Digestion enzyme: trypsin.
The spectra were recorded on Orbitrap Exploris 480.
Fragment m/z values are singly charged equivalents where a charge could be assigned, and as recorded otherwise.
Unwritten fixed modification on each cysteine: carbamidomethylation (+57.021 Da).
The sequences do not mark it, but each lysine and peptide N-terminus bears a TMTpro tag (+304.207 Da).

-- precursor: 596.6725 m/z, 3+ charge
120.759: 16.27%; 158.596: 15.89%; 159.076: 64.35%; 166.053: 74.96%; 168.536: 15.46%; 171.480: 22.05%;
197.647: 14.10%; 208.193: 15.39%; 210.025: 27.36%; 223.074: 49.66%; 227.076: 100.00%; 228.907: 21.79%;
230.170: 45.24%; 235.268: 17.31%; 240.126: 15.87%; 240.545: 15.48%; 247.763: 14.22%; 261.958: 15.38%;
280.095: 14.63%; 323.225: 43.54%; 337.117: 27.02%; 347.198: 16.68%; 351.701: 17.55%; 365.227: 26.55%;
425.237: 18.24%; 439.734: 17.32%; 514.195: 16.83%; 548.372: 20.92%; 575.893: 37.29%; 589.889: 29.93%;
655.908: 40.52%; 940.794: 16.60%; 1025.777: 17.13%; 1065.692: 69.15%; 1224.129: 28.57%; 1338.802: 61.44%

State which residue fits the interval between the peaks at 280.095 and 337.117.
Gap: 57.022 | Match: glycine (G) | Residue mass: 57.021

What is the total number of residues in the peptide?
It has 12 residues.

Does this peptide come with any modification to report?
Yes, report oxidation on M12.

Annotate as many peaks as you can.
mz,ion
159.08,y2-CH4SO
166.05,y1
223.07,y2
280.10,y3
337.12,y4
589.89,b6++
1065.69,b5
1338.80,b7

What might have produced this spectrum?
KGLASLCIGGGM[Oxidation]
Conf.: 99%

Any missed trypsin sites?
The missed-cleavage count is 1, with no cut after K1.